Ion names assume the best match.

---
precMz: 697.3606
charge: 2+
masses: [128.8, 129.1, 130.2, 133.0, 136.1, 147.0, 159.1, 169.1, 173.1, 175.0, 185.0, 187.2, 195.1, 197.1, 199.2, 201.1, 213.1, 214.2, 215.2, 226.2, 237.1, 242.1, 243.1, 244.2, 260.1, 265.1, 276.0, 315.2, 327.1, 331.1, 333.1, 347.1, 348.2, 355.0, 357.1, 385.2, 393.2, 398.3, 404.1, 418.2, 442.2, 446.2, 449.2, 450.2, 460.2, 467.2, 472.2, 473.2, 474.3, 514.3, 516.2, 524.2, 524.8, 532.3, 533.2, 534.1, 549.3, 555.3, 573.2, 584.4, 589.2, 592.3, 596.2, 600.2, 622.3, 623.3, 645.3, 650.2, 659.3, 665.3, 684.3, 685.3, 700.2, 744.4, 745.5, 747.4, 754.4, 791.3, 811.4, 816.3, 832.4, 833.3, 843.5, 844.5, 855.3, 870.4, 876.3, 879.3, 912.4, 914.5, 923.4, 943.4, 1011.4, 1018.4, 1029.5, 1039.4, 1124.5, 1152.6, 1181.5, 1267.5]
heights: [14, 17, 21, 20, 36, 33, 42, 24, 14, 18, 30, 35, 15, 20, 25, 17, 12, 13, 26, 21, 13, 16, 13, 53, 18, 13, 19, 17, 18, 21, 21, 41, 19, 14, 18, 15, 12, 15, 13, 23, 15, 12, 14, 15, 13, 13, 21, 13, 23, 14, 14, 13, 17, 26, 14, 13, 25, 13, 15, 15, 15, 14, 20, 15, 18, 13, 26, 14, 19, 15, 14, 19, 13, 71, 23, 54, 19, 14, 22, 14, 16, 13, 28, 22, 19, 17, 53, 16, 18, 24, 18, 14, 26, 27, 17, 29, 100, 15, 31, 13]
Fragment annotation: y1 +K at 147.0, y2 +L at 260.1, y4 +AS at 418.2, y5 +N at 532.3, y6 +L at 645.3, y7 +V at 744.4, y8 +V at 843.5, y9 +A at 914.5, b6 at 650.2, y2-H2O at 242.1, y5-H2O at 514.3, y3 or b3-H2O at 347.1, y10 or b10-H2O at 1029.5, y7 iso1 at 745.5
Proposed sequence: FGC(cam)DAVVLNASLK (0.99)
Elemental formula: C61H100N16O19S
Calculated mass: 1392.7071 Da
Precursor error: -0.4 ppm
Backbone bonds with an ion: 8 of 12
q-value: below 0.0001
Species: Trichodesmium erythraeum
Neutral mass: 1392.707 Da

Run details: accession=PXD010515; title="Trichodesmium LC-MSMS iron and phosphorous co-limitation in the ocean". organism=Trichodesmium erythraeum IMS101. Trichodesmium erythraeum IMS101 was grown under replete, iron-limited, phosphorus-limited and Fe/P co-limited conditions. Cell lines had been selected under 380 or 750 ppm CO2 for about 7 years. The study compares label-free proteomes across nutrient and CO2 treatments with three biological replicates each. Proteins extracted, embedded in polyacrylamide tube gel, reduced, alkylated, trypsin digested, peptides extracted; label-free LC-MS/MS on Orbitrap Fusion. Recorded for this sample: strain: IMS101. Protein cleavage by trypsin. Measurements were performed with Orbitrap Fusion as the instrument. Fragments were measured at unit resolution, so match them within 0.5 m/z.